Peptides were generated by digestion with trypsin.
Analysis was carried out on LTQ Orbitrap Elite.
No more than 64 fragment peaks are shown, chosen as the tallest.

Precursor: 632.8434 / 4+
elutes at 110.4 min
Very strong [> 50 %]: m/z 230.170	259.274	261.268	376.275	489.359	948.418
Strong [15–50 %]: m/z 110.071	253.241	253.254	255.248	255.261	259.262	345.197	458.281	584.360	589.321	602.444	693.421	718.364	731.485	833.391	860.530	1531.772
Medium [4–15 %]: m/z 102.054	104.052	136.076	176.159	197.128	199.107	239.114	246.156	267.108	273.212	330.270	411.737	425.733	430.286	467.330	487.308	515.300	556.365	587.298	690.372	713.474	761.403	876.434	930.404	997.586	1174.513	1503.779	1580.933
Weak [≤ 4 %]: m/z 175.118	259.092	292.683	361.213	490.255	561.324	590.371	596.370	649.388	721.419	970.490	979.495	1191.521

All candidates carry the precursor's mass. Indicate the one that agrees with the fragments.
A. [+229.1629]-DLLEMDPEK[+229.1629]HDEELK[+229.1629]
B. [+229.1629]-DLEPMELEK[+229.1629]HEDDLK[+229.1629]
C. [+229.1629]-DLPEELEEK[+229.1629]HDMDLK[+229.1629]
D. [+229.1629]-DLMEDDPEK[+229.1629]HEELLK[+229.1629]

(D)

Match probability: 99%
Fragment matches: Imm-E = 102.054 | Imm-M = 104.052 | Imm-H = 110.071 | tag ion = 230.170 | internal HE-CO = 239.114 | internal EE = 259.092 | internal HE = 267.108 | b1 = 345.197 | y1 = 376.275 | a2 = 430.286 | b2 = 458.281 | internal EK[+229.1629] = 487.308 | y2 = 489.359 | a3 = 561.324 | internal PEK[+229.1629] = 584.360 | b3 = 589.321 | y3 = 602.444 | a4 = 690.372 | y4-H2O = 713.474 | b4 = 718.364 | internal PEK[+229.1629]H = 721.419 | y4 = 731.485 | b5 = 833.391 | y5 = 860.530 | b6-H2O = 930.404 | b6 = 948.418 | y6 = 997.586 | b8 = 1174.513 | a9 = 1503.779 | b9 = 1531.772 | y9 = 1580.933